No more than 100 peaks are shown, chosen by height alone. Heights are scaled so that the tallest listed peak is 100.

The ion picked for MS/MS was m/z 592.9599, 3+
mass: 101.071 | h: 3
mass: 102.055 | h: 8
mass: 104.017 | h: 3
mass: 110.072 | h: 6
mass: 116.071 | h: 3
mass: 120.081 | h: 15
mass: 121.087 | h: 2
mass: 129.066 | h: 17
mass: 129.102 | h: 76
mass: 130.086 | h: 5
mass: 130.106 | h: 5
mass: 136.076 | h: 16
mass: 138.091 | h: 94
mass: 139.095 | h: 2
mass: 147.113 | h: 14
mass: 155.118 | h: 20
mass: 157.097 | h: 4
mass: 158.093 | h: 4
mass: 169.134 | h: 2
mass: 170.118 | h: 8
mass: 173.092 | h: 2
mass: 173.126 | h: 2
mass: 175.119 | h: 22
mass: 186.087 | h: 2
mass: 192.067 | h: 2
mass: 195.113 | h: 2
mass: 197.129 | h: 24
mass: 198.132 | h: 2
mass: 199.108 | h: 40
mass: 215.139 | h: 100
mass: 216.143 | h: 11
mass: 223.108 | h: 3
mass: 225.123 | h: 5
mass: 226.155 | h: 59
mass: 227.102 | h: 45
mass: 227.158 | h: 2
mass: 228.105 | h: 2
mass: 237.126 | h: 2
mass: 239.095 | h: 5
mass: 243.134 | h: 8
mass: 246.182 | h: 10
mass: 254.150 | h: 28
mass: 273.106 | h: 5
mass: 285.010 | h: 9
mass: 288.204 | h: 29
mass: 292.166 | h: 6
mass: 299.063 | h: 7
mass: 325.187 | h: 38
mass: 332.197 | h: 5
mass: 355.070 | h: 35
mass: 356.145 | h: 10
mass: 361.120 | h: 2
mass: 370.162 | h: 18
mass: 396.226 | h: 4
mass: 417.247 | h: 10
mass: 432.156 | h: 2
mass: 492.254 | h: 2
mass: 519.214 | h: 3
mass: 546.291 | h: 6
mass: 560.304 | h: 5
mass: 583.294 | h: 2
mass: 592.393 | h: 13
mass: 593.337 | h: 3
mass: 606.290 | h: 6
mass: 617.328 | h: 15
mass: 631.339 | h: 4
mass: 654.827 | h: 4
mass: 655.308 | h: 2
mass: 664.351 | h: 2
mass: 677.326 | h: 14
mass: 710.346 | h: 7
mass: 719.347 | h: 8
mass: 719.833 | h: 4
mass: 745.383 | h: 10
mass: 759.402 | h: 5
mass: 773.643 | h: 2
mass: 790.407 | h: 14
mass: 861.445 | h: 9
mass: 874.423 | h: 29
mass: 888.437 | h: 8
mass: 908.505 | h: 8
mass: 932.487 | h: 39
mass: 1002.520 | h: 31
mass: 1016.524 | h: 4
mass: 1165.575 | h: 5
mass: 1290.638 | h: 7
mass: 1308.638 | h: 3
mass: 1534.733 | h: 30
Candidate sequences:
1. EIPEE[Methyl]YKEQAEELR | 0.90
Modified residues: methylation on E5; Monoisotopic mass: 1775.8578 Da; Precursor error: +0.1 ppm; Bond coverage: 12 of 13; Stretches of unproven order: E1-I2
Matched peaks:
- imm(Q), 101.071
- a1, 102.055
- imm(Y), 136.076
- y1-NH3, 158.093
- y1, 175.119
- a2, 215.139
- a2 iso1, 216.143
- b2-H2O, 225.123
- b2, 243.134
- y2, 288.204
- internal-PEE[Methyl], 370.162
- y3, 417.247
- y4, 546.291
- y9^2+, 583.294
- y5, 617.328
- y10^2+, 654.827
- y11-H2O^2+, 710.346
- y11^2+, 719.347
- y6, 745.383
- y7, 874.423
- y8, 1002.520
- y9, 1165.575
- y10-H2O, 1290.638
- y10, 1308.638
- y12, 1534.733

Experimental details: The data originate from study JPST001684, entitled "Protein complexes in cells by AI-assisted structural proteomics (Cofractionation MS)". The sample was sourced from Bacillus subtilis subsp. subtilis str. 168. Sample conditions: strain: 168. The peptides come from proteins digested with trypsin. The instrument used was Q Exactive.